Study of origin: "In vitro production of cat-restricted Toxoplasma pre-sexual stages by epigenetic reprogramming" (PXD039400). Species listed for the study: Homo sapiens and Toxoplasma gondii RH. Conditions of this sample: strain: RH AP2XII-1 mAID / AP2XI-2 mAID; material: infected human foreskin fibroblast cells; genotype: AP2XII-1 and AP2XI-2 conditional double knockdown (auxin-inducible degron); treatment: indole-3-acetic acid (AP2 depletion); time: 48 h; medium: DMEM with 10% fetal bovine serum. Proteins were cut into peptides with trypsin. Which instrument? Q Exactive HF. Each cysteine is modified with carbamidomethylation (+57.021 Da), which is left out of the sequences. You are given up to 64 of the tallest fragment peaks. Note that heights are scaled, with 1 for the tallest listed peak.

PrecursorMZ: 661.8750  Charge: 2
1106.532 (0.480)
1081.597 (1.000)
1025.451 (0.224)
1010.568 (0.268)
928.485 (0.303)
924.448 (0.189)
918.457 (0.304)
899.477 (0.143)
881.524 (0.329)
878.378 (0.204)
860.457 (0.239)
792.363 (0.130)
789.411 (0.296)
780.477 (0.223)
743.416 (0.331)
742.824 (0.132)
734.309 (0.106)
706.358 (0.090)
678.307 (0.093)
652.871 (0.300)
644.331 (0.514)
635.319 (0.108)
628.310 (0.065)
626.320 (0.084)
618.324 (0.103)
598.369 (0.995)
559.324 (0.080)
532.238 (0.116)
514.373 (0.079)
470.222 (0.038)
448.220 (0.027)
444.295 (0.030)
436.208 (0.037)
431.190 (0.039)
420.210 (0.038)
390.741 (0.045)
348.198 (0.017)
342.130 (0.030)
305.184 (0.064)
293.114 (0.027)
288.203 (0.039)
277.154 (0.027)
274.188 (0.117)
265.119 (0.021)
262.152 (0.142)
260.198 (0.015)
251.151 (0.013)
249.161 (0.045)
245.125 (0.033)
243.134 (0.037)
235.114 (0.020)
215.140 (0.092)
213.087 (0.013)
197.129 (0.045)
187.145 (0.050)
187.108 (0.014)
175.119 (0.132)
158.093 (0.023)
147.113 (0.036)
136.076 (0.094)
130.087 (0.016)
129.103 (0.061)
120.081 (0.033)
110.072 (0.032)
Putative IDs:
1) QLAETHELILR (confidence 99%)
PTMs: none
Calculated mass: 1321.7354 Da
Matched intensity: 29%
Observed mass: 1321.735 Da
Assignments: {"1081.597": "y9", "881.524": "y7", "652.871": "p-H2O^2", "1010.568": "y8", "780.477": "y6", "175.119": "y1", "792.363": "b7-NH3", "514.373": "y4", "390.741": "y6^2", "288.203": "y2", "110.072": "imm. H", "158.093": "y1-NH3"}